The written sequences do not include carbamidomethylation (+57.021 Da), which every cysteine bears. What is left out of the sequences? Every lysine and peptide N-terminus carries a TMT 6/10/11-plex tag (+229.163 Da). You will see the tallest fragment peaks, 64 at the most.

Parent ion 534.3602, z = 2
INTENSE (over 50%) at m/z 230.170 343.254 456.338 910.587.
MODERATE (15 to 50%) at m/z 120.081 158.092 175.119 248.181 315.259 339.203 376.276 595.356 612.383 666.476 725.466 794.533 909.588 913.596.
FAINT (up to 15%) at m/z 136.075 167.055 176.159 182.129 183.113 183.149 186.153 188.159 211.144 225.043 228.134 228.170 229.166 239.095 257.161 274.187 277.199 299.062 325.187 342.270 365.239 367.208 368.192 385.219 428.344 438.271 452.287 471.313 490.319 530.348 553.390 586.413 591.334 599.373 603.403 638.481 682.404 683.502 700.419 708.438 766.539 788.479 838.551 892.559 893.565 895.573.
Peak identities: y1 (175.119) | y2 (274.187) | y5 (612.383) | y6 (725.466) | b1 (343.254) | b2 (456.338) | b3 (553.390) | b4 (666.476) | b5 (794.533) | y1-NH3 (158.092) | y2-NH3 (257.161) | y3-NH3 (385.219) | y5-NH3 (595.356) | y6-NH3 (708.438) | a1 (315.259) | a2 (428.344) | a4 (638.481) | a5 (766.539) | int LP-CO (183.149) | int LP (211.144) | int QV (228.134) | int PLQ (339.203) | int PLQV (438.271) | int LPLQ (452.287) | cleaved tag (230.170)
Potential peptides:
1. LLPLQVR	low, 60%
2. ILPLQVR	very low, 35%
Neutral mass: 1066.706 Da

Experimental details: This one is from Homo sapiens. The proteins had been digested by trypsin. Instrument = Q Exactive; fragmentation = HCD.